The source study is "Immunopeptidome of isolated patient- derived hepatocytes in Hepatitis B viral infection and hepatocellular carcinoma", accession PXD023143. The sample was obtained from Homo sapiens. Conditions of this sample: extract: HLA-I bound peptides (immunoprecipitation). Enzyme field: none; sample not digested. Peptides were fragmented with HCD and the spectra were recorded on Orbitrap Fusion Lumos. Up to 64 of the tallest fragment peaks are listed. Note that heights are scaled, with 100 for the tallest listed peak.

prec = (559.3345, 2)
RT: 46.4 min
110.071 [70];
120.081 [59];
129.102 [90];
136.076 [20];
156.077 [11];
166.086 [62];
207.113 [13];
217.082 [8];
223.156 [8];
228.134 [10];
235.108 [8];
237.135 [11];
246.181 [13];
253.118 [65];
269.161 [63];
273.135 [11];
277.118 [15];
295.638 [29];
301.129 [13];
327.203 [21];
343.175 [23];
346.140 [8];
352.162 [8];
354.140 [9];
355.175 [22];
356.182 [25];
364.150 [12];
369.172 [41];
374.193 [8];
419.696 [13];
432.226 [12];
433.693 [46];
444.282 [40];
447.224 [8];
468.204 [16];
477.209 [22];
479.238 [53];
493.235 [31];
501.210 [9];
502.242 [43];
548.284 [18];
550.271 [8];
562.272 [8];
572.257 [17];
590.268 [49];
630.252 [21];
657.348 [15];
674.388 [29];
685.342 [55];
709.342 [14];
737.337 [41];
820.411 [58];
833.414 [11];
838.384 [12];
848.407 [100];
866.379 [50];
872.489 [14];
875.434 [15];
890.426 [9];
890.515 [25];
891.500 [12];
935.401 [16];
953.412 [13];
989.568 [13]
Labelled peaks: 246.18 [y2 +KV]; 444.28 [y4 +PT]; 989.57 [y9]; 674.39 [b6]; 872.49 [b8 +PT]; 120.08 [imm F]
Rank 1: KVFEAVPTKV
Reliability: 90%
Formula: C53H88N12O14
Calculated monoisotopic mass: 1116.6543 Da
Share of listed intensity explained: 10%
Backbone bonds with an ion: 3 of 9
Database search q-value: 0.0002
Protein match: DEP domain-containing protein 7 (DEPDC7, Q96QD5)
Residues: 106-115
Observed mass: 1116.654 Da
Stretches of unproven order: V2-V6, P7-T8, K9-V10
Probably mixed in: HVHSEFESF [z=2] - 166.09 [y1]; 237.14 [b2]; 253.12 [y2]; 374.19 [b3]; 590.27 [b5]; 737.34 [b6]; 866.38 [b7]; 953.41 [b8]